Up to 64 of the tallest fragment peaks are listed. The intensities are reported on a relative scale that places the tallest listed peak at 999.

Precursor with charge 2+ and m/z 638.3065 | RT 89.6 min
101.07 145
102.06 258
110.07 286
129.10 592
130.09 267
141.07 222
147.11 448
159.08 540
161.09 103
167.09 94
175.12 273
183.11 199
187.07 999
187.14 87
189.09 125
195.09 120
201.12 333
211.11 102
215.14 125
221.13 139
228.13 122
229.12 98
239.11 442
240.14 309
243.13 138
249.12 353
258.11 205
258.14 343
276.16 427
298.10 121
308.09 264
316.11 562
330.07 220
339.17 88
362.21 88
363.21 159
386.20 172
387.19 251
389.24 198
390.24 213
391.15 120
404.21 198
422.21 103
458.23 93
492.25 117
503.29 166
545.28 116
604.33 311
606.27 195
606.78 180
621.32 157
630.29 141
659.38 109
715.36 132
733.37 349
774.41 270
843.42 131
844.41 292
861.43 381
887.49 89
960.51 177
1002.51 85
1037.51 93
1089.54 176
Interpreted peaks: 147.11: y_1, 276.16: y_2, 404.21: y_3, 503.29: y_4, 604.33: y_5, 733.37: y_6, 861.43: y_7, 960.51: y_8, 1089.54: y_9, 545.28: y_9++, 187.07: b_2, 316.11: b_3, 129.10: y_1-H2O, 130.09: y_1-NH3, 258.14: y_2-H2O, 386.20: y_3-H2O, 387.19: y_3-NH3, 715.36: y_6-H2O, 843.42: y_7-H2O, 844.41: y_7-NH3, 422.21: y_7-H2O++, 298.10: b_3-H2O, 159.08: a_2, 183.11: TV-H2O internal, 201.12: TV internal, 211.11: EV-H2O internal, 228.13: VQ internal, 229.12: EV internal, 258.11: QE internal, 458.23: VQET internal, 101.07: imm Q, 102.06: imm E
Peptide call: GEEVQETVQEK (confidence 0.99)
PTMs: none
Molecular formula: C52H86N14O23
Calculated monoisotopic mass: 1274.5990 Da
Intensity explained: 61%
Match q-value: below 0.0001
Protein match: Neurofilament medium chain a (nefma, F1QCR7)
Location: 822-832
Species: Danio rerio
Residues whose order the peaks leave open: G1-E2

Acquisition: In terms of species, the sample is from Danio rerio. Conditions of this sample: material: whole brain homogenate. The digestion used trypsin. Acquisition was done on Q Exactive.